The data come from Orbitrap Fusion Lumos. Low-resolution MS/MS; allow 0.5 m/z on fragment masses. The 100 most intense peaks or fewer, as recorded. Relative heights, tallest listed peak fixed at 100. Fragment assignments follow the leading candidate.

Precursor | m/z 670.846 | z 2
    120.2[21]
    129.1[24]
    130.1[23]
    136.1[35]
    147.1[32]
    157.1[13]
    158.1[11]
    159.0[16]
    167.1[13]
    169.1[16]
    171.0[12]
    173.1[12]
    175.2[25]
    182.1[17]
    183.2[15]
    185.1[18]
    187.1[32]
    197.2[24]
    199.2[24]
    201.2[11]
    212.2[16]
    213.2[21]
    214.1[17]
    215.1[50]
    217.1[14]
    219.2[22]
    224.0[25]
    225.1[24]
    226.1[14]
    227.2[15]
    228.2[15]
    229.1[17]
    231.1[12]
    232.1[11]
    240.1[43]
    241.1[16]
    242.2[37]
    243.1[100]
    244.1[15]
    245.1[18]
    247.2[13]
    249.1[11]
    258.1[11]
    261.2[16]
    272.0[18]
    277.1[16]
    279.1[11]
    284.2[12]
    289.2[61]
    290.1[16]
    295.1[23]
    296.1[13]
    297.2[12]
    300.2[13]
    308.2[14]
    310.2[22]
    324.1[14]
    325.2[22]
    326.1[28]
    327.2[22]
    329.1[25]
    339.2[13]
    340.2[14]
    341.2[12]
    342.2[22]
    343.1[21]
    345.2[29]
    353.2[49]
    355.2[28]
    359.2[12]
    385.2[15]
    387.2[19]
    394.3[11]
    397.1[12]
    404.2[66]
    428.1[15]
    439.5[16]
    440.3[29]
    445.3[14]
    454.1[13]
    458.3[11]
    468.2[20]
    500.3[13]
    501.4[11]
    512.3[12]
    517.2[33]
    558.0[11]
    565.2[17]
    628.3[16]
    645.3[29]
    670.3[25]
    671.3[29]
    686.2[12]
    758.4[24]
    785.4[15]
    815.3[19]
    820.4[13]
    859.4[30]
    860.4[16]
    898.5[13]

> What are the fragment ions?
- y1-H2O, 157.1
- y1, 175.2
- a2, 212.2
- y2-NH3, 215.1
- y2, 232.1
- b2, 240.1
- y3, 289.2
- a3, 325.2
- b3, 353.2
- y4-NH3, 387.2
- y4, 404.2
- y5-NH3, 500.3
- y5, 517.2
- b5-H2O, 565.2
- y6, 645.3
- y7, 758.4
- y8, 859.4
- y8 iso1, 860.4

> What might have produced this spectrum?
1. [Ammonia-loss]-QQLETLQLDGGR | 0.99

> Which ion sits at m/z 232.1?
The m/z 232.1 peak is y2, meaning the last 2 residues (GR), charge 1+.

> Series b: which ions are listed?
b2 and b3.

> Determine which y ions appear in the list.
y1, y2, y3, y4, y5, y6, y7 and y8.

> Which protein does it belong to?
Keratin, type II cytoskeletal 7 (Krt7, Q9DCV7), residues 144 to 155.